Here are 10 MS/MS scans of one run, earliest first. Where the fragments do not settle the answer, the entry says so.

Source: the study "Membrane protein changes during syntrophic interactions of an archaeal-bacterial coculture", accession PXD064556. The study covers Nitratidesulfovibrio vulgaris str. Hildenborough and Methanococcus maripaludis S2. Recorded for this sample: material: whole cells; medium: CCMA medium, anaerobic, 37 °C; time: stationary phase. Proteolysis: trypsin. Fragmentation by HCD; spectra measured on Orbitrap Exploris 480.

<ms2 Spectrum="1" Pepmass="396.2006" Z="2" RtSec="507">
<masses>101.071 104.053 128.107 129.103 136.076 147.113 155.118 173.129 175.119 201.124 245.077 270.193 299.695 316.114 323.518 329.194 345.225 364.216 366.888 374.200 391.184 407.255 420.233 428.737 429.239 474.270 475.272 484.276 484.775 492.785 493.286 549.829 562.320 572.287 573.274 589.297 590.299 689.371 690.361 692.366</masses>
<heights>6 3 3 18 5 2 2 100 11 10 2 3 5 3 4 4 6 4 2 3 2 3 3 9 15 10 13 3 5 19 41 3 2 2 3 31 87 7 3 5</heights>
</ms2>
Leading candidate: unassigned

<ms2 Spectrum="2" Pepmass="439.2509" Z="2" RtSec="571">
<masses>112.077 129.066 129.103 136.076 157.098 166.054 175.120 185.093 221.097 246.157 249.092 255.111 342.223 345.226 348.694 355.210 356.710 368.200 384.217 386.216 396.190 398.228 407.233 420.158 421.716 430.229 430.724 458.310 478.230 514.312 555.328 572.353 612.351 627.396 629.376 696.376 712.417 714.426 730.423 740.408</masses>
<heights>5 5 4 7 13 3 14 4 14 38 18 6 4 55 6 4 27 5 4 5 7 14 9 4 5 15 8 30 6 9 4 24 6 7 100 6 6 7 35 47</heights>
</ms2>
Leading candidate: YSIKNPR [85%]
Ions assigned: [(136.08, "imm. Y"), (175.12, "y1"), (386.22, "y3"), (514.31, "y4"), (627.40, "y5"), (714.43, "y6")]
Likely also present: M[Oxidation]TGNIVAR (2+), giving y2 246.16, b2 249.09, y3 345.23, b4 420.16, y4 458.31, y5 572.35, y6 629.38, y7 730.42

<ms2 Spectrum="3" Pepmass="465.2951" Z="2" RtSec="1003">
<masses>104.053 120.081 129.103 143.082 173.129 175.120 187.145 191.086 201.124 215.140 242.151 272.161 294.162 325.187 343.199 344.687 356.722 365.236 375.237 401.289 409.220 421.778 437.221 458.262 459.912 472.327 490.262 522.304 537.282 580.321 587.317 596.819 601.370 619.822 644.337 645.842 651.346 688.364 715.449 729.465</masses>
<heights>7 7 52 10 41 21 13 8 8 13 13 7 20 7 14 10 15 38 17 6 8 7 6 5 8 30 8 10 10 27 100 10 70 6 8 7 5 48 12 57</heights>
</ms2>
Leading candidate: SLKEALLR [95%]
Ions assigned: [(173.13, "a2"), (175.12, "y1"), (201.12, "b2"), (356.72, "y6-NH3 2+"), (365.24, "y6 2+"), (401.29, "y3"), (421.78, "y7 2+"), (458.26, "b4"), (472.33, "y4"), (601.37, "y5"), (729.47, "y6")]

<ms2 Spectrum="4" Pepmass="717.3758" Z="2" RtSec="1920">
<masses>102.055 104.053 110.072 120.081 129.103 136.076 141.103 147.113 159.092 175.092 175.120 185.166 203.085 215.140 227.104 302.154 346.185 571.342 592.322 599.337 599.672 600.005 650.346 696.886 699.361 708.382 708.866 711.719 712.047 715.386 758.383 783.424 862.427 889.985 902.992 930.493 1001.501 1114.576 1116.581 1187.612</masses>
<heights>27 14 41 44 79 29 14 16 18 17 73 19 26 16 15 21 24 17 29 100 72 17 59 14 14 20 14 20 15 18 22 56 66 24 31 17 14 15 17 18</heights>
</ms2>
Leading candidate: no reliable match

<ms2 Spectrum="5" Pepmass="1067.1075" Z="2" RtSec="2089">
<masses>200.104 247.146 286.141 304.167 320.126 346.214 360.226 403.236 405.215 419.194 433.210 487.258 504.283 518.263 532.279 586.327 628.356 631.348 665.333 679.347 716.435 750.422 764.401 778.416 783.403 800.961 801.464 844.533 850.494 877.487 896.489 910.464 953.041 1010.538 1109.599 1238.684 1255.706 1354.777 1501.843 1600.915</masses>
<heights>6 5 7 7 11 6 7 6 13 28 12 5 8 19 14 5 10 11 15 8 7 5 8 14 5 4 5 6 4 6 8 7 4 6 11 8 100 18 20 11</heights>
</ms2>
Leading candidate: no confident match

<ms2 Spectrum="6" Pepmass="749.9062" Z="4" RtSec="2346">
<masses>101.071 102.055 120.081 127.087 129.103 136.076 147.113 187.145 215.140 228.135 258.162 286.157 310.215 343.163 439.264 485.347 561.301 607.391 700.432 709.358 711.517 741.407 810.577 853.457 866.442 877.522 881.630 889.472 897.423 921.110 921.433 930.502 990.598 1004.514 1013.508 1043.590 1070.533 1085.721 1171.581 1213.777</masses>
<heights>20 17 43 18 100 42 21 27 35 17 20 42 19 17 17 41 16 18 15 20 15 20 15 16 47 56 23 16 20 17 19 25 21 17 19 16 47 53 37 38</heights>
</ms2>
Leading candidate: no confident match

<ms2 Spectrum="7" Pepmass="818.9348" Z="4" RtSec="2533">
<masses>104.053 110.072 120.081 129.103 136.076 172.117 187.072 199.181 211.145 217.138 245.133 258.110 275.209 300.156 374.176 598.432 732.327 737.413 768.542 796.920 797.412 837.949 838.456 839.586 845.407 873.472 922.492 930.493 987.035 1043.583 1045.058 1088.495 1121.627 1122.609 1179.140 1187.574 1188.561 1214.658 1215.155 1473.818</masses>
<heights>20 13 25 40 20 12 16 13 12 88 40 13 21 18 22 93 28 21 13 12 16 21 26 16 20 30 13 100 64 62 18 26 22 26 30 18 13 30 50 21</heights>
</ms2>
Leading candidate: none found

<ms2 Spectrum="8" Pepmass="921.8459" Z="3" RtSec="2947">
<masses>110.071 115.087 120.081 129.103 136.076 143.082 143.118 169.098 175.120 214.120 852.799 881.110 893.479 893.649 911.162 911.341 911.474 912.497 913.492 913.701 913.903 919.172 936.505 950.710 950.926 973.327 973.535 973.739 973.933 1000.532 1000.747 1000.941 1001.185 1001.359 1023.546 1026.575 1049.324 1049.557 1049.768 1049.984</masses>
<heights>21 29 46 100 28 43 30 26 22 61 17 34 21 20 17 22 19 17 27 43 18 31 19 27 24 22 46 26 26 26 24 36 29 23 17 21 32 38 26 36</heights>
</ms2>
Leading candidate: no confident match

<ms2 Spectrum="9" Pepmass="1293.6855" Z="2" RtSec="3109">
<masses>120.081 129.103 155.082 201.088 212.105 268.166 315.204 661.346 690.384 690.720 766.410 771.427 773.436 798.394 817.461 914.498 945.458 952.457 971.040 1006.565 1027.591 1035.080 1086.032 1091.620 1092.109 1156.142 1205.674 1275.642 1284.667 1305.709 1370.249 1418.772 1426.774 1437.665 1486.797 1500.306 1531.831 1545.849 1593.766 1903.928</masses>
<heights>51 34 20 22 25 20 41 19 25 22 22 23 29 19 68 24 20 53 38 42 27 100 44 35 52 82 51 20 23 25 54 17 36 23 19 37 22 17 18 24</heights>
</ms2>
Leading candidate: unassigned

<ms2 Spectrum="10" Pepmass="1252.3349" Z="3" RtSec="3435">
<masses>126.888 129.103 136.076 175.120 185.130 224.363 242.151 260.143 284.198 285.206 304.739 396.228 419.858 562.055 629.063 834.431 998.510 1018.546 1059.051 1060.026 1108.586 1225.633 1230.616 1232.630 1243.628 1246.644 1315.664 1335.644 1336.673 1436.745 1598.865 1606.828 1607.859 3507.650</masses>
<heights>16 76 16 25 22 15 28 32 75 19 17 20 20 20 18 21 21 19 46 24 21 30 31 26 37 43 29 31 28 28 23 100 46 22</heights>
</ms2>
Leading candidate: no peptide assigned